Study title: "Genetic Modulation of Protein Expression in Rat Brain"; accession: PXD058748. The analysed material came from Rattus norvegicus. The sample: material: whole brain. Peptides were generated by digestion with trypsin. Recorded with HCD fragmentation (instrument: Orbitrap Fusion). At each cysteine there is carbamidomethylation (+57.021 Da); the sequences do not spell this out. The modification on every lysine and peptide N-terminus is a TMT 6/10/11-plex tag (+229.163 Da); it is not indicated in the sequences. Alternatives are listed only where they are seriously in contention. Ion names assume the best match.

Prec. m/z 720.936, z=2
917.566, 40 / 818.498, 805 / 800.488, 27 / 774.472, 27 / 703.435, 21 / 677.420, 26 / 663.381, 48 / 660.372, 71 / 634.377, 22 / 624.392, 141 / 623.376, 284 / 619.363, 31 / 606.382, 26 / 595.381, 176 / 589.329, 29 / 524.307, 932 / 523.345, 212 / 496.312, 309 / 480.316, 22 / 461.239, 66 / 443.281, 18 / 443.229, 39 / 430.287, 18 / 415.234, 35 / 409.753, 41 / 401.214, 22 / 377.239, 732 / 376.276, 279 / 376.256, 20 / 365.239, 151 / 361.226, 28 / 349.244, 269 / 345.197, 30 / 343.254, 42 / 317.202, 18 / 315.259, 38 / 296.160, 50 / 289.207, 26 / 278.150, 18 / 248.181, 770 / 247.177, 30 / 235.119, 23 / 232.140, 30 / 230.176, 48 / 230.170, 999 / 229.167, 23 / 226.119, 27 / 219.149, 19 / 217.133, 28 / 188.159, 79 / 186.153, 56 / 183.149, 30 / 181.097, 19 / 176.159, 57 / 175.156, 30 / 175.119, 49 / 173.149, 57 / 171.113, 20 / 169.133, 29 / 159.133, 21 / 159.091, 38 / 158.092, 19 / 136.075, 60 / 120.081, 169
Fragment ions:
376.276  y1
523.345  y2
624.392  y3
361.226  y4^2+
818.498  y5
409.753  y5^2+
917.566  y6
377.239  b1
524.307  b2
623.376  b3
606.382  y3-18
703.435  y4-18
800.488  y5-18
349.244  a1
496.312  a2
595.381  a3
278.150  int. PPT-18
296.160  int. PPT
443.229  int. PPTF
120.081  F immonium
230.170  cleaved tag
Peptide: FFVPPTFK
Confidence: very strong, 99%
PTMs: only the fixed ones
Elemental formula: C68[13C]8H111N11[15N]2O14
Monoisotopic mass: 1439.8583 Da
Backbone bonds with an ion: 7 of 7
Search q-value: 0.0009
Protein match: Sacsin (Sacs, D4A1D3)
Position in protein: 4443-4450